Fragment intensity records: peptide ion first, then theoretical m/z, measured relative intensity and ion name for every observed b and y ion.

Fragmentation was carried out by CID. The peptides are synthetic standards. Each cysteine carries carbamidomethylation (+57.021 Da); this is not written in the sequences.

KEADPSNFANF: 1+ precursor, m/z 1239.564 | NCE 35
> 444.209(30) <b4>
> 498.235(20) <y4>
> 612.278(20) <y5>
> 628.294(20) <b6>
> 742.337(50) <b7>
> 796.362(999) <y7>
> 889.405(110) <b8>
> 911.389(40) <y8>
> 960.442(150) <b9>
> 982.427(10) <y9>
> 1074.485(200) <b10>
> 1111.469(20) <y10>

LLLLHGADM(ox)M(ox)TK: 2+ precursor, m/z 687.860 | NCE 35
> 227.175(170) <b2>
> 248.160(20) <y2>
> 340.259(330) <b3>
> 364.651(40) <y6^2>
> 395.196(20) <y3>
> 453.344(90) <b4>
> 461.691(280) <y8^2>
> 490.765(10) <b9^2>
> 518.234(200) <y9^2>
> 542.231(539) <y4>
> 574.776(529) <y10^2>
> 590.402(549) <b5>
> 614.807(50) <b11^2>
> 631.318(90) <y11^2>
> 647.424(310) <b6>
> 657.258(230) <y5>
> 718.461(80) <b7>
> 728.295(120) <y6>
> 785.317(999) <y7>
> 833.488(490) <b8>
> 922.376(899) <y8>
> 980.523(30) <b9>
> 1035.460(180) <y9>
> 1127.559(40) <b10>
> 1148.544(70) <y10>
> 1228.606(50) <b11>

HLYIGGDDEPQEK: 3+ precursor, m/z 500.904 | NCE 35
> 147.113(89) <y1>
> 202.611(11) <y3^2>
> 207.610(100) <b3^2>
> 251.150(422) <b2>
> 264.152(11) <b4^2>
> 276.155(311) <y2>
> 292.663(133) <b5^2>
> 315.658(44) <y5^2>
> 321.174(111) <b6^2>
> 373.172(389) <y6^2>
> 378.687(155) <b7^2>
> 404.214(67) <y3>
> 414.214(666) <b3>
> 430.685(255) <y7^2>
> 436.201(322) <b8^2>
> 459.196(355) <y8^2>
> 487.707(211) <y9^2>
> 501.267(11) <y4>
> 527.298(999) <b4>
> 544.249(22) <y10^2>
> 549.249(33) <b10^2>
> 584.319(522) <b5>
> 613.278(189) <b11^2>
> 625.780(22) <y11^2>
> 630.309(444) <y5>
> 641.341(322) <b6>
> 677.799(644) <b12^2>
> 745.336(322) <y6>
> 756.367(477) <b7>
> 860.363(44) <y7>
> 871.394(355) <b8>
> 917.385(33) <y8>
> 974.406(11) <y9>
> 1000.437(200) <b9>

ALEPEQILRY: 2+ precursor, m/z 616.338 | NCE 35
> 182.081(20) <y1>
> 185.128(110) <b2>
> 314.171(190) <b3>
> 338.182(290) <y2>
> 411.224(10) <b4>
> 451.266(190) <y3>
> 459.756(440) <y7^2>
> 524.277(330) <y8^2>
> 525.801(440) <b9^2>
> 540.266(20) <b5>
> 564.350(80) <y4>
> 580.819(30) <y9^2>
> 668.325(40) <b6>
> 692.409(90) <y5>
> 781.409(70) <b7>
> 821.452(20) <y6>
> 894.493(110) <b8>
> 918.504(999) <y7>
> 1047.547(130) <y8>
> 1050.594(40) <b9>